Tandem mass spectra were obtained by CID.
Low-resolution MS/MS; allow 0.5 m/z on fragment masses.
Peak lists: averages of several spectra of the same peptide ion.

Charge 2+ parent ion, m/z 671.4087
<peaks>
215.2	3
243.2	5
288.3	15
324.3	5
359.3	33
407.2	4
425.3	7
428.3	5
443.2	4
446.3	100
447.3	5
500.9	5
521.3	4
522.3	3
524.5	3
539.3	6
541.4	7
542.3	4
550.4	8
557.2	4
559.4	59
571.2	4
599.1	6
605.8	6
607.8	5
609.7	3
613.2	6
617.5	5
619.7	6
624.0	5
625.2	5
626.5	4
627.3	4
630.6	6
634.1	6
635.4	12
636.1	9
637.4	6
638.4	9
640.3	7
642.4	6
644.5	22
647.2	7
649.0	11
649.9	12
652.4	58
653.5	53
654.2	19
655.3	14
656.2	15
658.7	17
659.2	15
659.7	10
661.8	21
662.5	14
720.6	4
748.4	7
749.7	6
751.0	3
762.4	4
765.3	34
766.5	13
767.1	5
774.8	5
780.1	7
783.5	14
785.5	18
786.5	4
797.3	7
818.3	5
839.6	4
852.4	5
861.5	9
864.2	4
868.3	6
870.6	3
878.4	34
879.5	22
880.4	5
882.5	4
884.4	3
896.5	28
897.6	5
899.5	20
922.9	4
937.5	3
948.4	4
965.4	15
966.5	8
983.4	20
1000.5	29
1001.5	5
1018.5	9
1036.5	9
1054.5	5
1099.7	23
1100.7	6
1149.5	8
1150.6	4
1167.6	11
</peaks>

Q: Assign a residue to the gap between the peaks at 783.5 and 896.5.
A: For a gap of 113.0, the match is leucine or isoleucine (L/I), with residue mass 113.1.

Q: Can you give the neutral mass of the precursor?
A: M = (m/z − 1.00728) × 2 = 1340.803 Da.

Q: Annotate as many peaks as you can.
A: 215.2 -> a2 | 243.2 -> b2 | 288.3 -> y2 | 324.3 -> b3-H2O | 359.3 -> y3 | 425.3 -> b4-H2O | 428.3 -> y4-H2O | 443.2 -> b4 | 446.3 -> y4 | 447.3 -> y4 M+1 | 539.3 -> b5-H2O | 559.4 -> y5 | 642.4 -> a6 | 652.4 -> b6-H2O | 662.5 -> p-H2O(2+) | 783.5 -> b7 | 785.5 -> y7 | 786.5 -> y7 M+1 | 896.5 -> b8 | 897.6 -> b8 M+1 | 899.5 -> y8 | 1000.5 -> y9 | 1001.5 -> y9 M+1 | 1099.7 -> y10 | 1100.7 -> y10 M+1 | 1167.6 -> b11

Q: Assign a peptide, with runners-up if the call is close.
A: EIVTNLLLSALR [confident, 99%]